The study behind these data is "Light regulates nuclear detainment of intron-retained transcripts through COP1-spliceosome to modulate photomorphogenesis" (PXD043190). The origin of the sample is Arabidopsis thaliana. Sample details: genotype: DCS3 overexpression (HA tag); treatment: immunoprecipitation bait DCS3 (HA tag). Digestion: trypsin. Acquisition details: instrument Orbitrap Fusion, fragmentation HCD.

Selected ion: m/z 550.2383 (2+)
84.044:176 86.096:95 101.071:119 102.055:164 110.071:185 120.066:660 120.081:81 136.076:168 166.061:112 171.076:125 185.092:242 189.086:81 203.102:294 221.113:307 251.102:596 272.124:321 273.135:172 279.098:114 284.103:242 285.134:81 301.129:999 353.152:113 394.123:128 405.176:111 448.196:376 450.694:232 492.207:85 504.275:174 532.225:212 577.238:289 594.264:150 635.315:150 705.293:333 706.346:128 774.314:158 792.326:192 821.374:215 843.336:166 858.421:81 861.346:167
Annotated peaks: 504.275 [y5] | 635.315 [y6 +M] | 706.346 [y7 +A] | 821.374 [y8 +D] | 279.098 [b2 +DY] | 394.123 [b3 +D] | 251.102 [a2] | 84.044 [immonium Q-NH3] | 101.071 [immonium Q] | 136.076 [immonium Y]
Proposed peptide: DYDAMGAQTK 0.90
Modifications: none
Precursor mass error: -2.8 ppm
Matched intensity: 22%
Cleavages seen: 4 of 9
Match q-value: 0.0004